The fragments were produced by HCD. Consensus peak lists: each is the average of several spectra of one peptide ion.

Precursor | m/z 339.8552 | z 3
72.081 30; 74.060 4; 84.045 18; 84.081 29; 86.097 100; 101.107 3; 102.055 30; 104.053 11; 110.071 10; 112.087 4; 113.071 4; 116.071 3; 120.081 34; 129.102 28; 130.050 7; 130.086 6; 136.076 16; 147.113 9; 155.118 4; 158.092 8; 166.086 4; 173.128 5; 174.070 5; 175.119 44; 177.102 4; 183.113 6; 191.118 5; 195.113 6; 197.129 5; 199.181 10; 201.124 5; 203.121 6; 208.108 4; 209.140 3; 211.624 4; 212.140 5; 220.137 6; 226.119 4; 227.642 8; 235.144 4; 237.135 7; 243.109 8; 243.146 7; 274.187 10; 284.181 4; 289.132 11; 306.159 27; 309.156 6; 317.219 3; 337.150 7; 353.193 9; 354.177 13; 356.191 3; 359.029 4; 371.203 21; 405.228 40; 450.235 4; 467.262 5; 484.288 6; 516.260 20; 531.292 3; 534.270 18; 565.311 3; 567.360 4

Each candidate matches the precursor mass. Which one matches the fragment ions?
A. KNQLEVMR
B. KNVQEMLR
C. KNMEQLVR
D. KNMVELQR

Which one? A, KNQLEVMR. The b and y ion matches total 7 for A, 2 for B, 3 for C and 3 for D.

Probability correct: 0.99
Assigned peaks:
- y1, 175.119
- y2, 306.159
- y3, 405.228
- y4, 534.270
- b2, 243.146
- b3, 371.203
- b4, 484.288
- y1-NH3, 158.092
- y2-NH3, 289.132
- y4-H2O, 516.260
- b2-NH3, 226.119
- b2-H2O++, 113.071
- b3-H2O, 353.193
- b3-NH3, 354.177
- b3-H2O++, 177.102
- b4-NH3, 467.262
- a1, 101.107
- internal NQ, 243.109
- internal NQL, 356.191
- imm(V), 72.081
- imm(E-H2O), 84.045
- imm(K-NH3), 84.081
- imm(L/I), 86.097
- imm(E), 102.055
- imm(M), 104.053
- imm(R-NH3), 112.087